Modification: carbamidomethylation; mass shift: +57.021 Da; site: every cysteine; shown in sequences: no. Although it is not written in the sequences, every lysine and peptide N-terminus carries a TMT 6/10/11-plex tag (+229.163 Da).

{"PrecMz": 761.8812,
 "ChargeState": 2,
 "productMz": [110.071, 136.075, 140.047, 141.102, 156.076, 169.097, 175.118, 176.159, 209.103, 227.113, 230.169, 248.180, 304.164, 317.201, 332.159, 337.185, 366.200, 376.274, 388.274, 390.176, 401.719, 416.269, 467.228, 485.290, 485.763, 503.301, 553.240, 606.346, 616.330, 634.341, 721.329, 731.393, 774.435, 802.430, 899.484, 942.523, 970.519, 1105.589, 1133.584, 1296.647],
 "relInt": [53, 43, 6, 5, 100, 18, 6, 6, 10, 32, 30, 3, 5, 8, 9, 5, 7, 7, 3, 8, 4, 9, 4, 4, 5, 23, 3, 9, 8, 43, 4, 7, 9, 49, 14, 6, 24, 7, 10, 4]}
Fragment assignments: 110.071 imm H, 136.075 imm Y, 141.102 PA-CO internal, 156.076 y1, 169.097 PA internal, 209.103 y2-H2O, 227.113 y2, 230.169 intact tag, 317.201 b1, 332.159 PAY internal, 337.185 PAPA internal, 388.274 a2, 390.176 y3, 416.269 b2, 485.290 b3-H2O, 503.301 b3, 553.240 y4, 606.346 a4, 616.330 b4-H2O, 634.341 b4, 721.329 y6, 731.393 b5, 774.435 a6, 802.430 b6, 899.484 b7, 942.523 a8, 970.519 b8, 1105.589 a9, 1133.584 b9, 1296.647 b10
Suggested sequence: SVSMPAPAYYAH
Match confidence: secure
Other possibilities: -
Mods: only the fixed ones | Organism: Nematostella vectensis | Specificity: one end was not made by the enzyme | Order taken from the database: none

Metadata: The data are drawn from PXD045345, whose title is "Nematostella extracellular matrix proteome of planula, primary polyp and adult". Sample origin: Nematostella vectensis. The sample: material: decellularized mesoglea (extracellular matrix). Digest: trypsin. MS used: Q Exactive.